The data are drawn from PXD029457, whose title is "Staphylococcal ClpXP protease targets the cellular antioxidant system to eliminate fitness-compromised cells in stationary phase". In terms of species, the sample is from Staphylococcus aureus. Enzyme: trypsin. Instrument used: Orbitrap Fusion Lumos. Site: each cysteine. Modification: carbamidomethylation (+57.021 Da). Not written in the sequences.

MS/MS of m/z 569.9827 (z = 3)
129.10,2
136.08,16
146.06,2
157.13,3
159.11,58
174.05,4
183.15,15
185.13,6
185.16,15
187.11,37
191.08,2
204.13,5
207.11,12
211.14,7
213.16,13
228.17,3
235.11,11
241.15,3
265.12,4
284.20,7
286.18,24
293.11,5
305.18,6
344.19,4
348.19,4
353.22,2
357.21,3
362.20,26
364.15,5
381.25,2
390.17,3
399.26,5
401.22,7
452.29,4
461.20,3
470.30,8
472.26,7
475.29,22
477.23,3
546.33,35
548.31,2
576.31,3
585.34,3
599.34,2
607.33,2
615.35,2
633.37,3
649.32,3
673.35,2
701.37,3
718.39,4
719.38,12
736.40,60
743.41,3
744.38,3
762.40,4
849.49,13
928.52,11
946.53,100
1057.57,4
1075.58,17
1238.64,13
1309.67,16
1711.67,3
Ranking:
- SVVIAYEPIW(kyn)AIGTGK | 90%
Matched intensity: 93%
Backbone bonds with an ion: 13 of 15
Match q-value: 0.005
Neutral mass: 1706.926 Da
Order not fixed by the main ion series: S1-V2, G15-K16
Peak assignments: {"204.13": "y2", "305.18": "y3", "362.20": "y4", "475.29": "y5", "546.33": "y6", "736.40": "y7", "849.49": "y8", "946.53": "y9", "1075.58": "y10", "1238.64": "y11", "1309.67": "y12", "187.11": "b2", "286.18": "b3", "399.26": "b4", "470.30": "b5", "633.37": "b6", "762.40": "b7", "129.10": "y1-H2O", "344.19": "y4-H2O", "718.39": "y7-H2O", "719.38": "y7-NH3", "928.52": "y9-H2O", "1057.57": "y10-H2O", "381.25": "b4-H2O", "452.29": "b5-H2O", "615.35": "b6-H2O", "159.11": "a2", "157.13": "internal-IA-CO", "183.15": "internal-PI-CO", "185.13": "internal-IA", "185.16": "internal-VI-CO", "207.11": "internal-AY-CO", "211.14": "internal-PI", "213.16": "internal-VI", "235.11": "internal-AY", "265.12": "internal-YE-CO", "284.20": "internal-VIA", "293.11": "internal-YE", "348.19": "internal-IAY", "364.15": "internal-AYE", "390.17": "internal-YEP", "401.22": "internal-PIW(kyn)", "461.20": "internal-AYEP", "472.26": "internal-PIW(kyn)A", "477.23": "internal-IAYE", "585.34": "internal-PIW(kyn)AI", "136.08": "Imm-Y"}